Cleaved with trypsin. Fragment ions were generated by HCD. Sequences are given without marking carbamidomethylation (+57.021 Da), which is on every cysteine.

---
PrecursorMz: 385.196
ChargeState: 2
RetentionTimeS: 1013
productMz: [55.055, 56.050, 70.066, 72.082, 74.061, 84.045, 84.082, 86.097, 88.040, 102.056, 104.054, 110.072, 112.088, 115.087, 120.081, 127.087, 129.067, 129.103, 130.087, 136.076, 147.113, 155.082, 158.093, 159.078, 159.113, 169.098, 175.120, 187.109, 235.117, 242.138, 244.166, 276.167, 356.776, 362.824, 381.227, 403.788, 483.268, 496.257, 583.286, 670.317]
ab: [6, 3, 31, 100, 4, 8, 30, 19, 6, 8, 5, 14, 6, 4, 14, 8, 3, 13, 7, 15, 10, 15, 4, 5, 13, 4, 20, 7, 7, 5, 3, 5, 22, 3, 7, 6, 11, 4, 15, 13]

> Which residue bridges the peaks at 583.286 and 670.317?
Gap 87.031: serine (S), residue mass 87.032.

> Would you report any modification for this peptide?
No reportable modification.

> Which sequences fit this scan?
1. VSSSSFR [firm]

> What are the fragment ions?
imm(V) = 72.082 | imm(R-17) = 112.088 | imm(F) = 120.081 | y1-17 = 158.093 | a2 = 159.113 | b2-18 = 169.098 | y1 = 175.120 | b2 = 187.109 | y4 = 496.257 | y5 = 583.286 | y6 = 670.317

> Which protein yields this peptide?
Bifunctional coenzyme A synthase (COASY, Q13057), residues 331 to 337.

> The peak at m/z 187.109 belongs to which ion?
The ion at m/z 187.109 is b2, corresponding to the first 2 residues (VS), charge 1+.

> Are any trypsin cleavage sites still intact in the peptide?
No.